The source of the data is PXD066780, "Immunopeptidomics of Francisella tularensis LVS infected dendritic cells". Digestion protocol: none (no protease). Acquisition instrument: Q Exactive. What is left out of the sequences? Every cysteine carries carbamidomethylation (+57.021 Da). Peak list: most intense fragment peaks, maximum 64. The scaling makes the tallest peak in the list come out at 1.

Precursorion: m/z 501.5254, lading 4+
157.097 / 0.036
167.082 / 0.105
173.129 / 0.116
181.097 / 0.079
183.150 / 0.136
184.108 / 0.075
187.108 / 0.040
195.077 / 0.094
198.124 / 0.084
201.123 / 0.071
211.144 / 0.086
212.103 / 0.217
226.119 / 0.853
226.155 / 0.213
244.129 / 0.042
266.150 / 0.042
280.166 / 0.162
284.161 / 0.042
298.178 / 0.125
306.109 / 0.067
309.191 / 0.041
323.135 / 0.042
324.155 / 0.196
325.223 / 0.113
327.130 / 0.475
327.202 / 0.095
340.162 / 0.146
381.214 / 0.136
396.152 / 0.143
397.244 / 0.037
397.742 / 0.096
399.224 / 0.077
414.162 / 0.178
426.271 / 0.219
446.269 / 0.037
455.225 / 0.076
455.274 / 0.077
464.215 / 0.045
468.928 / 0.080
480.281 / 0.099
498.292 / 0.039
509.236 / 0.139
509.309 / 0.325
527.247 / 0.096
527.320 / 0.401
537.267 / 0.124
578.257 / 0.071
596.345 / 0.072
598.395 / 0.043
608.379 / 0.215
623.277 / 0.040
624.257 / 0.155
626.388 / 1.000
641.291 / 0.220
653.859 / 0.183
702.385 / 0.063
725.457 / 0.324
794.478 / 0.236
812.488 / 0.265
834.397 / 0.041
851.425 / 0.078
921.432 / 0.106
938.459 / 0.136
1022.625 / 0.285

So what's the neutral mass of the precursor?
Taking the proton mass 1.00728 off the m/z and then multiplying by 4 gives 2002.072 Da.

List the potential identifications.
KPTVTVVSPLPNDSINPQP
Probability: 0.99

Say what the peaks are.
244.129	y2
455.225	y4
226.155	b2
327.202	b3
426.271	b4
527.320	b5
626.388	b6
725.457	b7
812.488	b8
455.274	b9^2
1022.625	b10
226.119	y2-18
324.155	y3-17
309.191	b3-18
509.309	b5-18
608.379	b6-18
794.478	b8-18
397.742	b8-18^2
446.269	b9-18^2
598.395	a6
173.129	TV-28 internal
183.150	PL-28 internal
184.108	PN-28 internal
187.108	VS internal
201.123	TV internal
211.144	PL internal
212.103	PN internal
266.150	VSP-18 internal
280.166	PTV-18 internal
284.161	VSP internal
298.178	PTV internal
327.130	PND internal
340.162	NPQ internal
397.244	VSPL internal
399.224	PTVT internal
414.162	PNDS internal
498.292	PTVTV internal
527.247	PNDSI internal
537.267	PLPND internal
641.291	PNDSIN internal

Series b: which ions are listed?
b2, b3, b4, b5, b6, b7, b8, b9 and b10.

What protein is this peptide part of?
Protein EVI2B (Evi2b, Q8VD58, Mus musculus), residues 354 to 372.

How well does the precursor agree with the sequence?
The mass error is -0.5 ppm, as the calculated m/z is 501.5257.

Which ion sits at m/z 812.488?
At m/z 812.488 the ion is b8, which denotes the first 8 residues (KPTVTVVS), charge 1+.